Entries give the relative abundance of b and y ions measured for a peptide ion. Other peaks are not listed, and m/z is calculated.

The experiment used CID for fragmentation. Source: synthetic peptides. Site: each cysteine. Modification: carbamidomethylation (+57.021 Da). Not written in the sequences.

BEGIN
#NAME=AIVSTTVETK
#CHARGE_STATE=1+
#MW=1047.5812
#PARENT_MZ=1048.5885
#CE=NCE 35
371.229; 100 [b4]
377.203; 110 [y3]
472.277; 20 [b5]
476.271; 330 [y4]
573.324; 50 [b6]
577.319; 410 [y5]
672.393; 130 [b7]
678.367; 310 [y6]
765.399; 999 [y7]
801.435; 170 [b8]
864.467; 490 [y8]
902.483; 230 [b9]
977.551; 20 [y9]
END

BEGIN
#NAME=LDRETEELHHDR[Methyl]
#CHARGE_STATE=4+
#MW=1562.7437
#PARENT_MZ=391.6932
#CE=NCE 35
189.135; 20 [y1]
221.114; 50 [y3^2]
229.118; 20 [b2]
257.635; 10 [b4^2]
289.643; 20 [y4^2]
304.162; 20 [y2]
308.158; 20 [b5^2]
346.185; 100 [y5^2]
350.837; 20 [y8^3]
372.680; 70 [b6^2]
375.184; 30 [b9^3]
385.219; 70 [b3]
410.707; 60 [y6^2]
437.201; 10 [b7^2]
441.220; 40 [y3]
445.885; 170 [y10^3]
459.213; 10 [b11^3]
475.228; 80 [y7^2]
484.227; 999 [y11^3]
493.743; 20 [b8^2]
514.262; 20 [b4]
525.752; 40 [y8^2]
562.273; 20 [b9^2]
615.310; 10 [b5]
END

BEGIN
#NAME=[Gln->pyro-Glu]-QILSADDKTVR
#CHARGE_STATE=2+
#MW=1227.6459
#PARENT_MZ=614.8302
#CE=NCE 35
175.119; 30 [y1]
274.187; 140 [y2]
309.682; 120 [y5^2]
338.207; 220 [b3]
367.196; 80 [y6^2]
375.235; 290 [y3]
402.714; 150 [y7^2]
425.239; 190 [b4]
446.230; 999 [y8^2]
478.240; 140 [b9^2]
496.277; 40 [b5]
502.772; 569 [y9^2]
503.330; 919 [y4]
559.314; 30 [y10^2]
618.357; 90 [y5]
726.330; 20 [b7]
733.384; 769 [y6]
804.421; 679 [y7]
891.453; 619 [y8]
955.473; 40 [b9]
1004.537; 40 [y9]
1054.542; 90 [b10]
END

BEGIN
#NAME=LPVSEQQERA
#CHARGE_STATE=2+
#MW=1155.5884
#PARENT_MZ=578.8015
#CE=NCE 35
211.144; 100 [b2]
246.156; 60 [y2]
310.213; 110 [b3]
375.199; 50 [y3]
380.683; 20 [y6^2]
397.245; 20 [b4]
424.199; 10 [y7^2]
473.733; 60 [y8^2]
503.257; 80 [y4]
522.259; 999 [y9^2]
526.287; 70 [b5]
534.278; 230 [b9^2]
631.316; 150 [y5]
654.346; 50 [b6]
760.358; 150 [y6]
782.404; 30 [b7]
847.390; 519 [y7]
911.447; 30 [b8]
946.459; 260 [y8]
1043.512; 40 [y9]
END

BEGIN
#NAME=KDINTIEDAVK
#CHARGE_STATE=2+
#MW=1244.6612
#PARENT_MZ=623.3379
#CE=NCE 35
244.129; 130 [b2]
246.181; 80 [y2]
286.656; 10 [b5^2]
317.218; 420 [y3]
343.198; 20 [b6^2]
357.213; 120 [b3]
407.719; 30 [b7^2]
432.245; 310 [y4]
445.235; 20 [y8^2]
465.232; 30 [b8^2]
471.256; 50 [b4]
500.751; 40 [b9^2]
501.777; 20 [y9^2]
550.285; 30 [b10^2]
559.290; 30 [y10^2]
561.288; 280 [y5]
572.304; 80 [b5]
674.372; 360 [y6]
685.388; 140 [b6]
775.420; 440 [y7]
814.430; 160 [b7]
889.463; 579 [y8]
929.457; 549 [b8]
1000.495; 320 [b9]
1002.547; 579 [y9]
1099.563; 549 [b10]
1117.573; 999 [y10]
END

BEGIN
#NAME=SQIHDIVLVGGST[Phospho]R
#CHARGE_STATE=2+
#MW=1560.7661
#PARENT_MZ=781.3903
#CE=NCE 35
329.182; 70 [b3]
356.133; 20 [y2]
385.184; 40 [y7^2]
397.214; 30 [b7^2]
434.718; 30 [y8^2]
443.165; 30 [y3]
466.241; 180 [b4]
500.186; 100 [y4]
503.290; 30 [b9^2]
531.801; 30 [b10^2]
548.774; 20 [y10^2]
557.208; 999 [y5]
560.311; 50 [b11^2]
581.268; 230 [b5]
617.303; 390 [y11^2]
656.276; 340 [y6]
673.845; 330 [y12^2]
694.352; 589 [b6]
737.874; 150 [y13^2]
769.360; 559 [y7]
793.420; 280 [b7]
868.429; 390 [y8]
906.504; 370 [b8]
981.513; 260 [y9]
1005.573; 919 [b9]
1062.594; 150 [b10]
1096.540; 390 [y10]
1119.616; 50 [b11]
1206.648; 60 [b12]
1233.599; 180 [y11]
1346.683; 70 [y12]
1387.662; 80 [b13]
END

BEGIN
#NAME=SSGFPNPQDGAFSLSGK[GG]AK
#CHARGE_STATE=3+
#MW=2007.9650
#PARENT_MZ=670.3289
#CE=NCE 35
232.093; 20 [b3]
379.161; 130 [b4]
402.732; 10 [y7^2]
460.288; 10 [y3]
476.214; 20 [b5]
517.309; 70 [y4]
540.296; 10 [y10^2]
590.257; 30 [b6]
597.809; 10 [y11^2]
604.341; 120 [y5]
661.839; 40 [y12^2]
710.365; 130 [y13^2]
717.425; 30 [y6]
767.386; 80 [y14^2]
804.457; 30 [y7]
815.913; 999 [y15^2]
889.447; 40 [y16^2]
896.418; 10 [b17^2]
917.958; 130 [y17^2]
931.937; 20 [b18^2]
951.526; 20 [y8]
1058.454; 10 [b11]
1079.584; 20 [y10]
END